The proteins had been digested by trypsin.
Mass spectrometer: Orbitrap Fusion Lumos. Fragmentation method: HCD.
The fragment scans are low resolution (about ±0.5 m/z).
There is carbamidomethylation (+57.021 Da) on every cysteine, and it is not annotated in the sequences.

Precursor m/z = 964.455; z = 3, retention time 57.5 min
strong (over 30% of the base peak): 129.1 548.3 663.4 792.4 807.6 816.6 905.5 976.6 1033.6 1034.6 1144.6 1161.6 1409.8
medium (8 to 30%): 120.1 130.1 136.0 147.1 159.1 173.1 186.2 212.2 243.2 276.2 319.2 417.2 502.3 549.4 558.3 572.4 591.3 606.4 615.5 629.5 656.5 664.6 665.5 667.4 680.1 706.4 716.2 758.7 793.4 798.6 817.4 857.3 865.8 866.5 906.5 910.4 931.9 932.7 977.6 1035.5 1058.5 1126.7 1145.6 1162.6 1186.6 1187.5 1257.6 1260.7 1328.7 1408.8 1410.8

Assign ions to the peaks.
y1 147.1 | y3 319.2 | y5 548.3 | y6 663.4 | y7 792.4 | y8 905.5 | y9 976.6 | y10 1033.6 | y11 1161.6 | y12 1260.7 | b2 159.1 | b4 417.2 | b6 667.4 | b8 910.4 | b10 1186.6 | b11 1257.6 | b11++ 629.5 | b12 1328.7 | b15++ 816.6 | y1-H2O 129.1 | y11-NH3 1144.6 | b13-H2O++ 706.4 | b15-H2O++ 807.6 | a5 502.3 | immonium F 120.1 | y5 isotope 549.4 | y7 isotope 793.4 | y8 isotope 906.5 | y9 isotope 977.6 | y10 isotope 1034.6 | y11-NH3 isotope 1145.6 | y11 isotope 1162.6 | b10 isotope 1187.5

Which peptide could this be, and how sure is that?
ASEELHKDFEAATSDVQGALEDTQTAK
Assignment confidence: 0.99
Could also be: nothing close

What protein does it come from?
Uncharacterized protein (A0A913Y885), residues 136 to 162.